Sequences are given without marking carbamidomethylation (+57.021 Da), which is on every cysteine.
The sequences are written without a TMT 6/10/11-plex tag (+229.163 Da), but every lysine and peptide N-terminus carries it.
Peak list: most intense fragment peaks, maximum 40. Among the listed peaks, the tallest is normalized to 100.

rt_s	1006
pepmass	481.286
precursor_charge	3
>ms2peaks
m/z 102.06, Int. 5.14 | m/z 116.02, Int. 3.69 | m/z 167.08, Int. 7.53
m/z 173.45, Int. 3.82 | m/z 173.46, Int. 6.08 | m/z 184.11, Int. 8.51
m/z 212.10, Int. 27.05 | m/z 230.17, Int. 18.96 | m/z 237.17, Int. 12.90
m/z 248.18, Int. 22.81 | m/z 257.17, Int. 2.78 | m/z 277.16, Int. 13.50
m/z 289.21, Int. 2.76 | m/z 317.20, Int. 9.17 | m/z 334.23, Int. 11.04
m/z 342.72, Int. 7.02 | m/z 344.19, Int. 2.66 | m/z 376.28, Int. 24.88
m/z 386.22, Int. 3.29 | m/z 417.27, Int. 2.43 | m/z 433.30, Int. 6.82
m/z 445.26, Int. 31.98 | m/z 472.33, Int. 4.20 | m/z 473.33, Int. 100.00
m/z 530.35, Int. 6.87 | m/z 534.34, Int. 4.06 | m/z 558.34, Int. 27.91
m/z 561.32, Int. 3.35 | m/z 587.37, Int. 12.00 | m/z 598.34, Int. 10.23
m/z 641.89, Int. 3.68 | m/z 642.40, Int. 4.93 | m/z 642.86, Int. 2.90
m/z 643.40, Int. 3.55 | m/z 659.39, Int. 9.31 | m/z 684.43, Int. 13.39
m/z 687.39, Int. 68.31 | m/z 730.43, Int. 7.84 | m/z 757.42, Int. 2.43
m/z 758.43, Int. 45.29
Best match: SQIQ[Deamidated]APNPK
Confidence: 0.99
PTMs: deamidation on Q4
Molecular formula: C58[13C]8H110N14[15N]2O19
Intensity explained: 77%
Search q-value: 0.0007
Order taken from the database: none
Labelled peaks:
473.33: y2
687.39: b4
758.43: b5
445.26: b2
558.34: b3
212.10: int(PN)
376.28: y1
230.17: intact tag
684.43: y4
237.17: y2(2+)
587.37: y3
659.39: a4
317.20: b1
184.11: int(PN-CO)
730.43: a5
342.72: y4(2+)
530.35: a3
289.21: a1
417.27: a2

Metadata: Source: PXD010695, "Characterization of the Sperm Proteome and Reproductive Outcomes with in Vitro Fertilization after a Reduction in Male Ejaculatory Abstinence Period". Sample: Homo sapiens. Sample conditions: material: sperm from semen; clinical group: normal. Proteolysis: trypsin. Instrument = Orbitrap Fusion; fragmentation = HCD.